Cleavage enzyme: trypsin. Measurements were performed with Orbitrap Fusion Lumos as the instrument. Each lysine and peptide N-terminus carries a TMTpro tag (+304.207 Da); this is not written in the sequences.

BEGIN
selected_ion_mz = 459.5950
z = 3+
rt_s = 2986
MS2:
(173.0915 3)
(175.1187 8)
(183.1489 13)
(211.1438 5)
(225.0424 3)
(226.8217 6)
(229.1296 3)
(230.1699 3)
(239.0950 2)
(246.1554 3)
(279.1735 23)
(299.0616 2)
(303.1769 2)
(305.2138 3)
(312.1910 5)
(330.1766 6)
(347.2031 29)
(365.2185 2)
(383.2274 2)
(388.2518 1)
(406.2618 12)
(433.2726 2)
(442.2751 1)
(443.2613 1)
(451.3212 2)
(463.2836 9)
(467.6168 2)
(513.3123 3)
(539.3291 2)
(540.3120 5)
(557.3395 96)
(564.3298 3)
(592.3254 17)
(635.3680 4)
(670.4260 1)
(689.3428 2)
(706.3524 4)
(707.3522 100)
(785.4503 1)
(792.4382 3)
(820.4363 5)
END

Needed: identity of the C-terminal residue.
R = arginine.

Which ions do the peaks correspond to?
internal-TA 173.0915; y1 175.1187; internal-IP-28 183.1489; internal-IP 211.1438; y2-17 229.1296; y2 246.1554; y5^2 279.1735; tag ion 305.2138; internal-PIT 312.1910; y3-17 330.1766; y3 347.2031; internal-PITA 383.2274; b1 406.2618; y4-18 442.2751; y4-17 443.2613; b2 463.2836; y5-18 539.3291; y5-17 540.3120; y5 557.3395; a3 564.3298; b3 592.3254; y6 670.4260; b4-18 689.3428; b4 707.3522; y7 785.4503; a5 792.4382; b5 820.4363

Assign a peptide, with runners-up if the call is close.
TGEDIPITAR (prob. 99%)

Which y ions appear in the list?
y1, y2, y3, y5, y6 and y7.

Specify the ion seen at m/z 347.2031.
The ion y3 accounts for m/z 347.2031: the last 3 residues (TAR), charge 1+.

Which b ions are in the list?
b1, b2, b3, b4 and b5.

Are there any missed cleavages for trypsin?
None present.